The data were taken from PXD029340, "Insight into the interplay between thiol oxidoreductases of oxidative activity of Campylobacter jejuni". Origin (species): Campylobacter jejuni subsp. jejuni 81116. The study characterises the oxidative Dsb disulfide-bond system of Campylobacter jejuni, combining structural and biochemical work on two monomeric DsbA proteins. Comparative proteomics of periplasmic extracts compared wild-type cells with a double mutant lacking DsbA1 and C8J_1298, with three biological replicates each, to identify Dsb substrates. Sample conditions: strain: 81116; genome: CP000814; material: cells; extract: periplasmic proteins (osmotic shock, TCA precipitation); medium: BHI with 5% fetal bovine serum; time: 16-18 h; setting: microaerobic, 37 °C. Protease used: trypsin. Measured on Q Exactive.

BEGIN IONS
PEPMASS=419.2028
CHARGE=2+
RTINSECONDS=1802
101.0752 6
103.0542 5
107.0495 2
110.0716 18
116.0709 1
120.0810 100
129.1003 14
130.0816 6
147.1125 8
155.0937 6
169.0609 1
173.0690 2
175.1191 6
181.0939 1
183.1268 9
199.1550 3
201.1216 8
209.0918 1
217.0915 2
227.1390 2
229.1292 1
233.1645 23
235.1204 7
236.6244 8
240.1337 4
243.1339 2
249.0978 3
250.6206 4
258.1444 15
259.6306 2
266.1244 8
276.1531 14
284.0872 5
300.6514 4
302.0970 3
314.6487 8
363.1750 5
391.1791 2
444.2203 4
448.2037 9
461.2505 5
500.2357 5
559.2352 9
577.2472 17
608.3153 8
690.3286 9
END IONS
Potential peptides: {"FLEGDEK": "99%"}
Formula: C37H56N8O14; Theoretical neutral mass: 836.3916 Da; Share of listed intensity explained: 59%; Backbone bonds with an ion: 6 of 6; Order taken from the database: none
Explained peaks: {"imm(F)": 120.0810, "y1-H2O": 129.1003, "y1": 147.1125, "a2": 233.1645, "int(LE)": 243.1339, "y2-H2O": 258.1444, "y2": 276.1531, "int(EGD-H2O)": 284.0872, "int(EGD)": 302.0970, "y3": 391.1791, "y4": 448.2037, "y5-H2O": 559.2352, "y5": 577.2472, "y6": 690.3286}